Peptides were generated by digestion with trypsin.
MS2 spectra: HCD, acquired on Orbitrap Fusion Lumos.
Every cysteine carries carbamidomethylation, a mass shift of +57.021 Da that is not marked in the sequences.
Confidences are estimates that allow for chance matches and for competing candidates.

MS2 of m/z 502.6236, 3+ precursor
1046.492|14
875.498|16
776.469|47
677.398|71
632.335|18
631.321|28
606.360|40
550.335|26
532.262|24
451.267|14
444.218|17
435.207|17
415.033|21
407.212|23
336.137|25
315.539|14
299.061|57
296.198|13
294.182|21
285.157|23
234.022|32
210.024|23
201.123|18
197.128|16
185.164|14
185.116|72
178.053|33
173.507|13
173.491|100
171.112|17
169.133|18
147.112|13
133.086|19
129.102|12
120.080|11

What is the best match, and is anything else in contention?
MFGVPVVVAVNVFK
Confidence in the match: 99%
Close rivals: none close

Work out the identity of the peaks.
120.08: imm F
129.10: y1-H2O
147.11: y1
197.13: y3(2+)
285.16: int AVN
294.18: y2
296.20: int VPV
336.14: b3
407.21: a4
435.21: b4
532.26: b5
606.36: y5
631.32: b6
677.40: y6
776.47: y7

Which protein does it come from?
C-1-tetrahydrofolate synthase, cytoplasmic (Mthfd1, Q922D8), residues 747 to 760.

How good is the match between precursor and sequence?
Calculation gives m/z 502.6231, hence an error of +0.9 ppm.

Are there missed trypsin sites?
No missed sites.

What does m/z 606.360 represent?
m/z 606.360: y5, the last 5 residues (VNVFK), charge 1+.